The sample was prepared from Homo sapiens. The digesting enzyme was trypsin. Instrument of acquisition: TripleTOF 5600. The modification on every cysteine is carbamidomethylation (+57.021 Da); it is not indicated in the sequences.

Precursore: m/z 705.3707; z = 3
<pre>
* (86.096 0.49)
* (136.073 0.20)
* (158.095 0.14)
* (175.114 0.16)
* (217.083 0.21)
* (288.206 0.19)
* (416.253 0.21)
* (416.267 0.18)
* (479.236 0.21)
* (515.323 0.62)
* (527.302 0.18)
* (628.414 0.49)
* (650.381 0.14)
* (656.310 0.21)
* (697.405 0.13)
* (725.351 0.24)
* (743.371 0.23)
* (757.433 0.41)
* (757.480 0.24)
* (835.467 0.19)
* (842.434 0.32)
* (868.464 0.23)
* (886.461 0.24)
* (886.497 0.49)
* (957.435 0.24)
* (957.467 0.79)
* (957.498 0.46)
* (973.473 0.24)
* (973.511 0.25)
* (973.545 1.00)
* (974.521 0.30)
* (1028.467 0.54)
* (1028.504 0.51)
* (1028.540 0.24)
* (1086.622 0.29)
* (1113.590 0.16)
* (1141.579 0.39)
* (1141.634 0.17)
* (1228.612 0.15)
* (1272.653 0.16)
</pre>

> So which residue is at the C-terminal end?
Arginine, R.

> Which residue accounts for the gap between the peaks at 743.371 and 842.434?
Difference 99.063, in line with valine (V) (residue mass 99.068).

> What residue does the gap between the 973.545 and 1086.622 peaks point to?
Difference 113.077, in line with leucine or isoleucine (L/I) (residue mass 113.084).

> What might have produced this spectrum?
1) RQLEESVDALSEELVQLR, probability 99%

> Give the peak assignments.
ion	m/z
Imm-L/I	86.10
y_1-NH3	158.10
internal ES	217.08
y_2	288.21
y_3	416.27
b_8++	479.24
y_4	515.32
b_4	527.30
y_5	628.41
b_6-H2O	725.35
b_6	743.37
b_7	842.43
y_7	886.50
b_8	957.47
y_8	973.55
b_9	1028.50
y_9	1086.62
a_10	1113.59
b_10	1141.58
b_11	1228.61

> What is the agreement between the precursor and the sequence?
The calculated value is m/z 705.3744, and the resulting error is -5.3 ppm.

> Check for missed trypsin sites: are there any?
The peptide has 1, after R1.

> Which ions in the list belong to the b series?
b4, b6, b7, b8, b9, b10 and b11.